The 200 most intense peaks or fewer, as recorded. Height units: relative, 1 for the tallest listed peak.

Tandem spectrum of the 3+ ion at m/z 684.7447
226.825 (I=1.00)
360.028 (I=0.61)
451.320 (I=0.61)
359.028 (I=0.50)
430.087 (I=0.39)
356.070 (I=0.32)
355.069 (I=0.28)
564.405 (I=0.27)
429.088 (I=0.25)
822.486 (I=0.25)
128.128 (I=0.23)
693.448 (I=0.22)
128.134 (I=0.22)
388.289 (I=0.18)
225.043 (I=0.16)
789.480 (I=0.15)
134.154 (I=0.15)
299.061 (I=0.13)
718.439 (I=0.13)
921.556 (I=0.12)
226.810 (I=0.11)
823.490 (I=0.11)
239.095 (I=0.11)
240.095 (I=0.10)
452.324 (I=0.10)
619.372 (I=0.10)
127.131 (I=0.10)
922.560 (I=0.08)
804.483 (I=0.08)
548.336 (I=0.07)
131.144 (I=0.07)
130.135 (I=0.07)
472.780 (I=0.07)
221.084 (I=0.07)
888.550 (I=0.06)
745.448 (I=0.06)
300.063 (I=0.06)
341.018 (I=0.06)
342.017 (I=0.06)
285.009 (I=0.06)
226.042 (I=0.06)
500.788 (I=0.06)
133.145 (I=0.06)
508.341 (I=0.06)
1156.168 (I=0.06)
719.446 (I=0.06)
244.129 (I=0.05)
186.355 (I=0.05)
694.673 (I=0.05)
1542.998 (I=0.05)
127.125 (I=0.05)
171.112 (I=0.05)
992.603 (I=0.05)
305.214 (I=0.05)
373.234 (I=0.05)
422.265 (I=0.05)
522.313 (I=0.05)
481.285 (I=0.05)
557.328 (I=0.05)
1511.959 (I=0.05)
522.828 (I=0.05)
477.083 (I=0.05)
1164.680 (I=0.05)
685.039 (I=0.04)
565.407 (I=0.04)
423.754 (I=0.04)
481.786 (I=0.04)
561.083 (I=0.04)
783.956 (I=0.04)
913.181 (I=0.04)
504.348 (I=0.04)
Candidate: GIDK(tmtpro)AVTAAVEELK(tmtpro) (confidence 99%)
Mods: a TMTpro tag on K4 and a TMTpro tag on K14; Chemical formula: C79[13C]14H160N18[15N]4O28; Monoisotopic mass: 2051.2124 Da; Error: -0.0 ppm; Backbone bonds with an ion: 10 of 13; Measured neutral mass: 2051.212 Da; Residues the ladder does not order: G1-I2, D3-K4, T7-A8
Peaks accounted for:
  451.320 y1+
  564.405 y2+
  693.448 y3+
  822.486 y4+
  921.556 y5+
  992.603 y6+
  1164.680 y8+
  171.112 b2+
  718.439 b4+
  789.480 b5+
  888.550 b6+
  804.483 y4-H2O+
  522.313 b8-NH3++
  557.328 b9-H2O++
  244.129 internal-TAA
  619.372 internal-DK(tmtpro)A
  305.214 cleaved tag
  127.125 reporter
  127.131 reporter
  128.128 reporter
  128.134 reporter
  130.135 reporter
  131.144 reporter
  133.145 reporter
  134.154 reporter
  452.324 y1+ M+1
  565.407 y2+ M+1
  719.446 b4+ M+1
  823.490 y4+ M+1
  922.560 y5+ M+1

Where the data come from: The proteins had been digested by trypsin. Source instrument: Orbitrap Fusion Lumos.